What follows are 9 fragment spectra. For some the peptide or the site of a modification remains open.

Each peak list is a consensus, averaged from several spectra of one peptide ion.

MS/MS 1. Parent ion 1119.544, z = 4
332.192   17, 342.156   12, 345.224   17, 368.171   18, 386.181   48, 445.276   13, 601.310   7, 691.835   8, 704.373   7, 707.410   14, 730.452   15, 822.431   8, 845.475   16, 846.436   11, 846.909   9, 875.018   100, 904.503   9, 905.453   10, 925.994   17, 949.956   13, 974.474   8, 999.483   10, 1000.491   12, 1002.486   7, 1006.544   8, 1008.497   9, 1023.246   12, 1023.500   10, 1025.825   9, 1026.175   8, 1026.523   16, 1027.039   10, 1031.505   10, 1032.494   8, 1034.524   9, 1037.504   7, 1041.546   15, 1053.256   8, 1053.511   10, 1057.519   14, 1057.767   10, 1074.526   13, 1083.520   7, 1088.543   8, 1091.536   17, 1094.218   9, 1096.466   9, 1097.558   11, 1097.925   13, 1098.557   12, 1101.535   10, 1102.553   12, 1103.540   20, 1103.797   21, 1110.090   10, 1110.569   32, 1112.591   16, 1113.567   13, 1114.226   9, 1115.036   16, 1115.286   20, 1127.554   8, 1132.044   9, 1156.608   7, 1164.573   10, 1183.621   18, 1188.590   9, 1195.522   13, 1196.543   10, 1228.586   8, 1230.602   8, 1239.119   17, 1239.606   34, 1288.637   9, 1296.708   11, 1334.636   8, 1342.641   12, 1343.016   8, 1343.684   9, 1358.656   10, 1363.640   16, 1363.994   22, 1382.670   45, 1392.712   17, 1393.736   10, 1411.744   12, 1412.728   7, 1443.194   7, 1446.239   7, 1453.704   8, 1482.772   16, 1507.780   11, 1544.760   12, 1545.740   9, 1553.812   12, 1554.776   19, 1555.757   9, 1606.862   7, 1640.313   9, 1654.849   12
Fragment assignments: [(345.224, "y3"), (704.373, "y6"), (904.503, "y8"), (925.994, "y18(2+)"), (1026.523, "y20(2+)"), (1027.039, "y20(2+) isotope"), (1041.546, "y9"), (1094.218, "y32(3+)"), (1103.540, "precursor-64(4+)"), (1103.797, "precursor-64(4+) isotope"), (1110.569, "y22-18(2+)"), (1112.591, "y10"), (1115.036, "precursor-18(4+)"), (1115.286, "precursor-17(4+)"), (1183.621, "y11"), (1296.708, "y12"), (1393.736, "y13-18"), (1411.744, "y13"), (1412.728, "y13 isotope"), (1482.772, "y14"), (1553.812, "y15"), (1654.849, "y16")]
Sequences that fit:
- N[Deamidated]AGDAIM[Oxidation]QVYDGTKPMDVVSKADNSPVTAADIAAHTVIMDGLR (uncertain, 60%)
- N[Deamidated]AGDAIMQVYDGTKPM[Oxidation]DVVSKADNSPVTAADIAAHTVIMDGLR (outside chance, 25%)
The doubt is over which residue is modified.
From protein: 3'(2'),5'-bisphosphate nucleotidase CysQ (cysQ, P22255)

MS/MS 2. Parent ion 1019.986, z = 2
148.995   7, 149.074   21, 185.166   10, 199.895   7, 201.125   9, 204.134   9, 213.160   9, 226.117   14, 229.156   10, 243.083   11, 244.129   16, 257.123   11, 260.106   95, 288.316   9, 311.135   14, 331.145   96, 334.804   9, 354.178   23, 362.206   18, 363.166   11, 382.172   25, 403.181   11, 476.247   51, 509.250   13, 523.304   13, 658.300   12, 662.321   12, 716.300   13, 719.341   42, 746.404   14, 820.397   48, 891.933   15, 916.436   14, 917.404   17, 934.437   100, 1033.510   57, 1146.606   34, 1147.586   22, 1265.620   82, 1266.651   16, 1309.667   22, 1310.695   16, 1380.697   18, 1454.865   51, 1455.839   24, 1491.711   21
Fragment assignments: [(185.166, "int LV-28"), (204.134, "y2"), (213.160, "int LV"), (243.083, "b2-17"), (260.106, "b2"), (331.145, "b3"), (362.206, "y4"), (476.247, "y5"), (662.321, "y6"), (719.341, "y7"), (820.397, "y8"), (916.436, "y9-18"), (917.404, "y9-17"), (934.437, "y9"), (1033.510, "y10"), (1146.606, "y11"), (1309.667, "y12"), (1380.697, "y13"), (1491.711, "y14-18")]
Sequences that fit:
- MQAAGAQ[Deamidated]AYLVNTGWNGTGK (secure, 99%)
Elemental formula: C88H135N25O29S; From protein: Phosphoenolpyruvate carboxykinase (ATP) (pckA, P22259)

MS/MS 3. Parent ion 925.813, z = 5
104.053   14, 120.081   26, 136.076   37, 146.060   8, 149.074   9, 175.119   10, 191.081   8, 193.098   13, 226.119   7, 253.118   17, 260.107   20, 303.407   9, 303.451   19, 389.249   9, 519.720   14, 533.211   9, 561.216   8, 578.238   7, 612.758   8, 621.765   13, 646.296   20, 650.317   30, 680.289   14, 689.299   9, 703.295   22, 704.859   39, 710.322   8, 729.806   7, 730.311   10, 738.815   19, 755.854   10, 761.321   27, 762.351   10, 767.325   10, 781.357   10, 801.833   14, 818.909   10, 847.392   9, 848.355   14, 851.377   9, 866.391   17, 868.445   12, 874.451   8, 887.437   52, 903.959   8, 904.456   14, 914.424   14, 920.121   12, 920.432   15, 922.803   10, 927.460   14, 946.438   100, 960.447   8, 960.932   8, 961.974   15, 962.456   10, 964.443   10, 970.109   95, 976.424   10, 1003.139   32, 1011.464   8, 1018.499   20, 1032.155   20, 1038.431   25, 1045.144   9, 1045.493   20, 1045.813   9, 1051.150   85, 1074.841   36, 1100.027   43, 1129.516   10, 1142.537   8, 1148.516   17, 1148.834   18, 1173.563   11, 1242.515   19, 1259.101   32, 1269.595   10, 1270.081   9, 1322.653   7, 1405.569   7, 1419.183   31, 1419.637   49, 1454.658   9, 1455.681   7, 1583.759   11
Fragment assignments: [(104.053, "immonium M"), (120.081, "immonium F"), (136.076, "immonium Y"), (175.119, "y1"), (650.317, "y12(2+)"), (781.357, "y14(2+)"), (887.437, "y8"), (914.424, "y24(3+)"), (960.447, "y17(2+)"), (1129.516, "y31(3+)"), (1148.516, "y32(3+)"), (1148.834, "y32(3+) isotope"), (1270.081, "y22(2+)"), (1419.637, "y25(2+)")]
Sequences that fit:
- M[Oxidation]RN[Deamidated]DIDSWFGYAGSVAPSDIYN[Deamidated]LDRSDFDFGAHPNPSGPYR (uncertain, 60%)
- M[Oxidation]RNDIDSWFGYAGSVAPSDIYN[Deamidated]LDRSDFDFGAHPN[Deamidated]PSGPYR (outside chance, 25%)
The doubt is over which residue is modified.

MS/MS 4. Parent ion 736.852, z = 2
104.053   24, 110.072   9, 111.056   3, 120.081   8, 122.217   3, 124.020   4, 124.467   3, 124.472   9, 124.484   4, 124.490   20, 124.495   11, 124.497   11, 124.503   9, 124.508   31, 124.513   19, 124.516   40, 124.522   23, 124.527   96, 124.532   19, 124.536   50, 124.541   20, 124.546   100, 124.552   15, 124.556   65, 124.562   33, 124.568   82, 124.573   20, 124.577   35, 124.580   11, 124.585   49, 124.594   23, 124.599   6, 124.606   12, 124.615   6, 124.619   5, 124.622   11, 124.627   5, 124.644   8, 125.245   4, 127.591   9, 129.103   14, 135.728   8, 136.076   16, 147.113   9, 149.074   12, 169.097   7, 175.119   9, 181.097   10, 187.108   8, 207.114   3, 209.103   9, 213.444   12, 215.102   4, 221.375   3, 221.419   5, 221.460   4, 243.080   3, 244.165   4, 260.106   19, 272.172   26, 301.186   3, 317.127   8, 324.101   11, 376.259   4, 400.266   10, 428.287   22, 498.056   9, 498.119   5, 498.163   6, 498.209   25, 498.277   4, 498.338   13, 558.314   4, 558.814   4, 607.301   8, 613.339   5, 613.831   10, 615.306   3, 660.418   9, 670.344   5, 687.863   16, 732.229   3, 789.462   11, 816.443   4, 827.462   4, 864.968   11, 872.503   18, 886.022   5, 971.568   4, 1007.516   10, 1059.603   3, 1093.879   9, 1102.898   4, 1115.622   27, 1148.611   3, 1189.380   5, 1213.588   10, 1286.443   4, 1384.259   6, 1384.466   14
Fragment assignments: [(104.053, "immonium M"), (120.081, "immonium F"), (175.119, "y1"), (243.080, "b2-17"), (260.106, "b2"), (272.172, "y2"), (317.127, "b3"), (400.266, "y3"), (558.314, "y10-98(2+)"), (558.814, "y10-98(2+) isotope"), (607.301, "y10(2+)"), (660.418, "y5"), (687.863, "precursor-98(2+)"), (789.462, "y6"), (872.503, "y7-98"), (971.568, "y8-98"), (1115.622, "y10-98"), (1213.588, "y10")]
Sequences that fit:
- MQGSVT[Phospho]EFLKPR (probable, 85%)
Elemental formula: C61H102N17O21PS; From protein: DNA-directed RNA polymerase subunit alpha (rpoA, P0A7Z4)

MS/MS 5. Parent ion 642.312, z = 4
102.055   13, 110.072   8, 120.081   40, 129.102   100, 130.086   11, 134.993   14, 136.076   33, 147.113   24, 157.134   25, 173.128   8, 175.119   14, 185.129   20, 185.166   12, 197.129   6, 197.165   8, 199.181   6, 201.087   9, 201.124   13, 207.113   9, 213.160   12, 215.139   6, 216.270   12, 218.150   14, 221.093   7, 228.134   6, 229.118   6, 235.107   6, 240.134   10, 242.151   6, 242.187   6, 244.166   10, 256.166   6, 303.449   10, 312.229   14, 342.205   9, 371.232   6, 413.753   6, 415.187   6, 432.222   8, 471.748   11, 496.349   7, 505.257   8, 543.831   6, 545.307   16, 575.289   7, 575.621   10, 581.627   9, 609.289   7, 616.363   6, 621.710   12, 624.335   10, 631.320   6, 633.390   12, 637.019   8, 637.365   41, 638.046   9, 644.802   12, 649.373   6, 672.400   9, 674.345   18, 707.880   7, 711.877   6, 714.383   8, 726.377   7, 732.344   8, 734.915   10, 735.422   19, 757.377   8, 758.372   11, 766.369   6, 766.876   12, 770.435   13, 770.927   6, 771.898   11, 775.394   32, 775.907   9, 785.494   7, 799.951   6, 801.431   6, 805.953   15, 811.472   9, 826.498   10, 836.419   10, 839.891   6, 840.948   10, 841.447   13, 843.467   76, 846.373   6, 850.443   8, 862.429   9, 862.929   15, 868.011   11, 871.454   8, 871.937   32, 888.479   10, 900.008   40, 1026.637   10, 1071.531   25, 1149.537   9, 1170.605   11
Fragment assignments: [(102.055, "immonium E"), (110.072, "immonium H"), (136.076, "immonium Y"), (175.119, "y1"), (415.187, "y3-17"), (432.222, "y3"), (545.307, "y4"), (609.289, "b11(2+)"), (631.320, "y11-17(2+)"), (638.046, "precursor-17(4+)"), (644.802, "b12(2+)"), (674.345, "y5"), (757.377, "y6-18"), (758.372, "y6-17"), (766.369, "b15(2+)"), (775.394, "y6"), (839.891, "b16(2+)"), (871.454, "y7-17"), (888.479, "y7")]
Sequences that fit:
- M[Oxidation]YGHLKGEVADAVSGM[Oxidation]LTELQER (probable, 90%)
Elemental formula: C108H176N30O38S2; From protein: Tryptophan--tRNA ligase (trpS, P00954)

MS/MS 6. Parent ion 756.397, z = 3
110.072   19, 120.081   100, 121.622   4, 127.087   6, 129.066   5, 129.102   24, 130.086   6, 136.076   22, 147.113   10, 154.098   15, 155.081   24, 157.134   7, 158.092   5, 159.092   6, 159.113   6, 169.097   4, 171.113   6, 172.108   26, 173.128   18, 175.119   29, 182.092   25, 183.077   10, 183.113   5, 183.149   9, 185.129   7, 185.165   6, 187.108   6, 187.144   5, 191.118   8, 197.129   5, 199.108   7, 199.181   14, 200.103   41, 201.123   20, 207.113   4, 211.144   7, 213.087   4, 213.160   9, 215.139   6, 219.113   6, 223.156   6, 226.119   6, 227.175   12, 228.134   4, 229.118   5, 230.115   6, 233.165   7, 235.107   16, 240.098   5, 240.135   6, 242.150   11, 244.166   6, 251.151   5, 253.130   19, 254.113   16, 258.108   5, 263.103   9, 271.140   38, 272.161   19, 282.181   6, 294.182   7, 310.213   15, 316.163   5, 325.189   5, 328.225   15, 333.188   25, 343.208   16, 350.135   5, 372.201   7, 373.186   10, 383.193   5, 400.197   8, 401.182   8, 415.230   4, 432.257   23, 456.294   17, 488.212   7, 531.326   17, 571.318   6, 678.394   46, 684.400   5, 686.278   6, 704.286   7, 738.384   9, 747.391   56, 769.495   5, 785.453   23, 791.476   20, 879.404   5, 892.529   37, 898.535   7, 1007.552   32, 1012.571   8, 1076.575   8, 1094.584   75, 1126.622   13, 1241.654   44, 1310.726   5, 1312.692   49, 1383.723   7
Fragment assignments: [(120.081, "immonium F"), (158.092, "y1-17"), (172.108, "int QA-28"), (175.119, "y1"), (187.108, "a2"), (187.144, "int TI-28"), (191.118, "int AF-28"), (197.129, "int TI-18"), (200.103, "int QA"), (201.123, "int VE-28"), (207.113, "int FS-28"), (215.139, "int TI"), (219.113, "int AF"), (229.118, "int VE"), (235.107, "int FS"), (271.140, "int QAA"), (316.163, "y3-17"), (333.188, "y3"), (350.135, "int FSD"), (415.230, "y4-17"), (432.257, "y4"), (531.326, "y5"), (678.394, "y6"), (738.384, "b6-18"), (747.391, "y14-18(2+)"), (791.476, "y7"), (892.529, "y8"), (1007.552, "y9"), (1076.575, "y19(2+)"), (1094.584, "y10"), (1241.654, "y11"), (1312.692, "y12"), (1383.723, "y13")]
Sequences that fit:
- N[Deamidated]VERQKQAAFSDTIFVVGTR (secure, 98%)
Elemental formula: C99H159N29O32; From protein: Glutamate/aspartate import solute-binding protein (gltI, P37902)

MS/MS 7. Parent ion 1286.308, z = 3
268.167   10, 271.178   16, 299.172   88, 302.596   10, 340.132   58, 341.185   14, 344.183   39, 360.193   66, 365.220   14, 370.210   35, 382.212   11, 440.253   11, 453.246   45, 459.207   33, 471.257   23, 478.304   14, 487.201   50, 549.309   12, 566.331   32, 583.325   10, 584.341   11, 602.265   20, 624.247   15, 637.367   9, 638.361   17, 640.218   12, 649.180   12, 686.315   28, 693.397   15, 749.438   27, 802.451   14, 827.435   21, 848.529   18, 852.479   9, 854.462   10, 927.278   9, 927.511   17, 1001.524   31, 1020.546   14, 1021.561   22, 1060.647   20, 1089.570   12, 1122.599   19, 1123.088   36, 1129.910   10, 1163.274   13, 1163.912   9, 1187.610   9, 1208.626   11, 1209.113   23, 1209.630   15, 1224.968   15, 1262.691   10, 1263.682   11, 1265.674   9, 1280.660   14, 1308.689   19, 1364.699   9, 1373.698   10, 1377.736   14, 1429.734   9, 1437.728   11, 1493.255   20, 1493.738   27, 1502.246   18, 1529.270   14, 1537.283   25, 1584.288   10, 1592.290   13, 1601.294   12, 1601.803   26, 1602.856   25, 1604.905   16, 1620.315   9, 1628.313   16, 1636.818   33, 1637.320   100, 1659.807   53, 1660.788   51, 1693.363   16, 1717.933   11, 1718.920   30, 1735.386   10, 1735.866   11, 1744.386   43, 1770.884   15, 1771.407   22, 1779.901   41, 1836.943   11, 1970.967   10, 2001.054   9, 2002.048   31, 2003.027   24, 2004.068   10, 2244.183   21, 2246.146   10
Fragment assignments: [(271.178, "a3"), (299.172, "b3"), (341.185, "int N[Deamidated]KP"), (365.220, "y3"), (370.210, "b4"), (453.246, "b5-18"), (471.257, "b5"), (478.304, "y4"), (566.331, "b6-18"), (584.341, "b6"), (637.367, "b7-18"), (638.361, "b7-17"), (749.438, "y6"), (802.451, "y14(2+)"), (1001.524, "y18(2+)"), (1020.546, "y9"), (1123.088, "y20(2+)"), (1209.113, "y22(2+)"), (1209.630, "y22(2+) isotope"), (1262.691, "y11"), (1263.682, "y11 isotope"), (1265.674, "y23(2+)"), (1280.660, "precursor-17(3+)"), (1364.699, "y25-18(2+)"), (1373.698, "y25(2+)"), (1377.736, "y12"), (1429.734, "y26-17(2+)"), (1493.255, "y27-18(2+)"), (1493.738, "y27-17(2+)"), (1502.246, "y27(2+)"), (1529.270, "y28-17(2+)"), (1601.803, "y29(2+)"), (1628.313, "y30-18(2+)"), (1637.320, "y30(2+)"), (1718.920, "y15"), (1735.386, "y32-18(2+)"), (1735.866, "y32-17(2+)"), (1744.386, "y32(2+)"), (1770.884, "y33-18(2+)"), (1771.407, "y33-17(2+)"), (1779.901, "y33(2+)"), (2002.048, "y18"), (2003.027, "y18 isotope")]
Sequences that fit:
- NALATIAQAQEESLGDN[Deamidated]KPADDLLN[Deamidated]LEGVDRDLAFK (secure, 98%)
Elemental formula: C165H266N44O62; From protein: Transcription termination/antitermination protein NusA (nusA, P0AFF6)

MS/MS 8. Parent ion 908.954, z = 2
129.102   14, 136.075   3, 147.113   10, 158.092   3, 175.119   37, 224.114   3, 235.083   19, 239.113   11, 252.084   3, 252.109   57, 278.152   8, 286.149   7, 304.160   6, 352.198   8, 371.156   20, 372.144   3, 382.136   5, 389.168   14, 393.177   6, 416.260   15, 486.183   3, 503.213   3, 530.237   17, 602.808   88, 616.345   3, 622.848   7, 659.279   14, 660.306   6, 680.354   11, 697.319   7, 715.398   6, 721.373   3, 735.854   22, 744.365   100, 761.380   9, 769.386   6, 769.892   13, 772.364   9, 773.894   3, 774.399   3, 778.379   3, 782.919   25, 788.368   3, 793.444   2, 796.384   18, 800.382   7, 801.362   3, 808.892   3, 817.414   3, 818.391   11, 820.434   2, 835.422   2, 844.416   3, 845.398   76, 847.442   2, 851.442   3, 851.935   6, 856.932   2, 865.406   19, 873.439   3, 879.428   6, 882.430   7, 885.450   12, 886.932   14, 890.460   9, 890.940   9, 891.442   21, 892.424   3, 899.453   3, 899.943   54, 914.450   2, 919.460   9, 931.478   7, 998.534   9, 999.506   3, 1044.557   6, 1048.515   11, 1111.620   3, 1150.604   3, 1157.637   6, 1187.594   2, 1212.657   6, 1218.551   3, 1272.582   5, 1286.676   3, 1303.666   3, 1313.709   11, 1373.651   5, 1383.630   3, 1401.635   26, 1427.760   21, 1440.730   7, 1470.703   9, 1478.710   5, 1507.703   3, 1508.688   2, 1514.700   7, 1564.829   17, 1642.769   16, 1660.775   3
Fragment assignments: [(129.102, "y1-18"), (147.113, "y1"), (224.114, "a2"), (235.083, "b2-17"), (252.109, "b2"), (278.152, "y2"), (371.156, "b3-18"), (372.144, "b3-17"), (382.136, "int EHD"), (389.168, "b3"), (393.177, "y3"), (486.183, "b4-18"), (530.237, "y4"), (659.279, "y5"), (761.380, "b13-18(2+)"), (772.364, "y6"), (774.399, "y13-18(2+)"), (801.362, "b7-18"), (851.935, "y14(2+)"), (885.450, "y7"), (899.943, "precursor-18(2+)"), (914.450, "b8-18"), (998.534, "y8"), (1111.620, "y9"), (1212.657, "y10"), (1313.709, "y11")]
Sequences that fit:
- NHHN[Deamidated]TTILLIEHDMK (probable, 95%)
Elemental formula: C78H125N23O25S; From protein: High-affinity branched-chain amino acid transport ATP-binding protein LivG (livG, P0A9S7)

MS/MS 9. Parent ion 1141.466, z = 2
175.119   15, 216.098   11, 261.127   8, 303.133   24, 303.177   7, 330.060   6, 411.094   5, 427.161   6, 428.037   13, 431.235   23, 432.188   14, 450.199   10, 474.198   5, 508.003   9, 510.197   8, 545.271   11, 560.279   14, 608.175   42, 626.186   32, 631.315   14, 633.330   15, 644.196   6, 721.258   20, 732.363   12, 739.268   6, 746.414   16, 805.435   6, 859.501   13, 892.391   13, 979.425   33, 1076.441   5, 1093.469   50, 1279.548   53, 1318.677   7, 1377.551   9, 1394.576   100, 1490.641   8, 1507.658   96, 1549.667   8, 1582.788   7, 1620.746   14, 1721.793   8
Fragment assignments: [(175.119, "y1"), (303.177, "y2"), (431.235, "y3"), (560.279, "y4"), (631.315, "y5"), (732.363, "y6"), (892.391, "y7"), (979.425, "y8"), (1076.441, "y9-17"), (1093.469, "y9"), (1279.548, "y10"), (1377.551, "y11-17"), (1394.576, "y11"), (1490.641, "y12-17"), (1507.658, "y12"), (1620.746, "y13"), (1721.793, "y14")]
Sequences that fit:
- MS[Phospho]FN[Deamidated]TIIDWNSC[Carbamidomethyl]TAEQQR (secure, 98%)
Elemental formula: C92H141N26O36PS2; From protein: Histidinol dehydrogenase (hisD, P06988)

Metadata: The specimen is from Escherichia coli. Ions fragmented via HCD.